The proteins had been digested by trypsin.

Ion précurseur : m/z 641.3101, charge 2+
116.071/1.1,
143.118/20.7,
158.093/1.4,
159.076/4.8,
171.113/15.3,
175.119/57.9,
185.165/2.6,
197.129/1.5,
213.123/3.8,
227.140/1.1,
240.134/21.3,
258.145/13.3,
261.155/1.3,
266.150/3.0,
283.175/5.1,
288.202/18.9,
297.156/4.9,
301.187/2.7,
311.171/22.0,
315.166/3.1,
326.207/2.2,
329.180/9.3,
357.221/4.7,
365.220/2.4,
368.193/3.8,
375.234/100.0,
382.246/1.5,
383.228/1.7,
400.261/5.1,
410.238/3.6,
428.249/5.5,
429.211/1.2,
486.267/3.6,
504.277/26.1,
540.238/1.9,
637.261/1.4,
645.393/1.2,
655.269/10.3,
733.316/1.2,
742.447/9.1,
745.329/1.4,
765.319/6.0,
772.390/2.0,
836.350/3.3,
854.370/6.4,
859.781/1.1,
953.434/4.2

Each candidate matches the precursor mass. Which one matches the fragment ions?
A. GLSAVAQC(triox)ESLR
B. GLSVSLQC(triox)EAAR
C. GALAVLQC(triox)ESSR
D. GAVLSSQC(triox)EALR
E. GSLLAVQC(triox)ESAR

A, sequence GLSAVAQC(triox)ESLR.

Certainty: 90%
Ions assigned: 175.119 (y1), 288.202 (y2), 375.234 (y3), 504.277 (y4), 655.269 (y5), 854.370 (y7), 953.434 (y8), 171.113 (b2), 258.145 (b3), 329.180 (b4), 428.249 (b5), 158.093 (y1-NH3), 357.221 (y3-H2O), 486.267 (y4-H2O), 637.261 (y5-H2O), 765.319 (y6-H2O), 836.350 (y7-H2O), 240.134 (b3-H2O), 311.171 (b4-H2O), 410.238 (b5-H2O), 143.118 (a2), 301.187 (a4), 159.076 (internal-SA)